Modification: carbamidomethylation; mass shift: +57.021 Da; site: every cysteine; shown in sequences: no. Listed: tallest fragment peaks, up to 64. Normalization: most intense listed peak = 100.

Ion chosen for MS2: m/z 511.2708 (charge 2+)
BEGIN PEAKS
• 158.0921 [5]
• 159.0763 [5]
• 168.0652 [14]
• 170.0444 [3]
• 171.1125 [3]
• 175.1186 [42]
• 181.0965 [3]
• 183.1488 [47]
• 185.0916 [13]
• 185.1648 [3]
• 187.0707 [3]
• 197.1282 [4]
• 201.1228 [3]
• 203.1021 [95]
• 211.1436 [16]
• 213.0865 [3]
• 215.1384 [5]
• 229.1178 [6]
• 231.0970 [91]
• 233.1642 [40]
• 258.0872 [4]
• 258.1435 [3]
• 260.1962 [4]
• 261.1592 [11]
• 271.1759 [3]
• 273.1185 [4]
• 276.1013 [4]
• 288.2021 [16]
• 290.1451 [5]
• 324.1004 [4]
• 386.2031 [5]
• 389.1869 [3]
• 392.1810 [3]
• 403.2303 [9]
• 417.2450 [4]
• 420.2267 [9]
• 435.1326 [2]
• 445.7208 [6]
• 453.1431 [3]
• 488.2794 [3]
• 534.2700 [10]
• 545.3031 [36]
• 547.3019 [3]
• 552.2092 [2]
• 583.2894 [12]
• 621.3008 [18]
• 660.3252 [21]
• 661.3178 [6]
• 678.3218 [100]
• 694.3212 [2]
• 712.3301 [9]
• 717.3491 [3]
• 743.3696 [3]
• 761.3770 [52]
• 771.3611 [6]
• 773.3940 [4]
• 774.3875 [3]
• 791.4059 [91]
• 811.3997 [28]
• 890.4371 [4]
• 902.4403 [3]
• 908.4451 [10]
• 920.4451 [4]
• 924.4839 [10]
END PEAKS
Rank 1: LFTDGAELR (confident, 99%)
Chemical formula: C45H72N12O15 | Error: +3.0 ppm | Matched intensity: 27% | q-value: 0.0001 | Protein: 3-carboxy-cis,cis-muconate cycloisomerase (pcaB, Q5LKE9) | Species: Ruegeria pomeroyi | Neutral mass: 1020.527 Da
Fragment ions: y(1) (175.1186); y(2) (288.2021); y(3) (417.2450); y(4) (488.2794); y(5) (545.3031); y(6) (660.3252); y(7) (761.3770); y(8) (908.4451); b(2) (261.1592); y(1)-NH3 (158.0921); y(2)-NH3 (271.1759); y(7)-H2O (743.3696); y(8)-H2O (890.4371); y(8)-H2O^2 (445.7208); a(2) (233.1642)
Likely interfering peptide: TEIGSMLDR, 2+, precursor 511.25. Ions: b(2) (231.0970); y(2) (290.1451); y(3) (403.2303); y(4) (534.2700); y(5) (621.3008); y(6) (678.3218); y(7) (791.4059); y(8) (920.4451)

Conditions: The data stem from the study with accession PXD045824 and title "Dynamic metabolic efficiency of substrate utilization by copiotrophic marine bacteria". The study's record names Alteromonas macleodii and Ruegeria pomeroyi DSS-3. Experimental condition: strain: DSS-3; material: cells; medium: acetate. Proteins were cut into peptides with trypsin. The instrument used was Orbitrap Fusion.